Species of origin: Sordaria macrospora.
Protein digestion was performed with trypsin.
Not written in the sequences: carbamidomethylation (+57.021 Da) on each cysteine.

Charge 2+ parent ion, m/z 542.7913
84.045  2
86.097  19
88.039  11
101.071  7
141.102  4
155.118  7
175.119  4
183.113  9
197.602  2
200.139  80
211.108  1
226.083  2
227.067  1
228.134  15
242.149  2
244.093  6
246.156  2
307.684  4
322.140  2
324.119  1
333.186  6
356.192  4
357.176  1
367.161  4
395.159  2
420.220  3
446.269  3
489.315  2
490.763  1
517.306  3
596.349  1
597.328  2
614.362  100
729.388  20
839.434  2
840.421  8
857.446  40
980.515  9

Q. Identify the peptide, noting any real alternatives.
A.
* NIQDPALSAR [0.99]

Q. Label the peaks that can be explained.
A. 84.045 Imm-Q-NH3; 86.097 Imm-L/I; 88.039 Imm-D; 101.071 Imm-Q; 175.119 y1; 200.139 a2; 211.108 b2-NH3; 228.134 b2; 242.149 IQ internal; 244.093 QD internal; 246.156 y2; 307.684 y6^2+; 333.186 y3; 356.192 b3; 357.176 IQD internal; 420.220 y8-H2O^2+; 446.269 y4; 517.306 y5; 596.349 y6-H2O; 597.328 y6-NH3; 614.362 y6; 729.388 y7; 839.434 b8; 840.421 y8-NH3; 857.446 y8

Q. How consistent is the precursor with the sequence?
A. m/z (calc) = 542.7909; error = +0.7 ppm.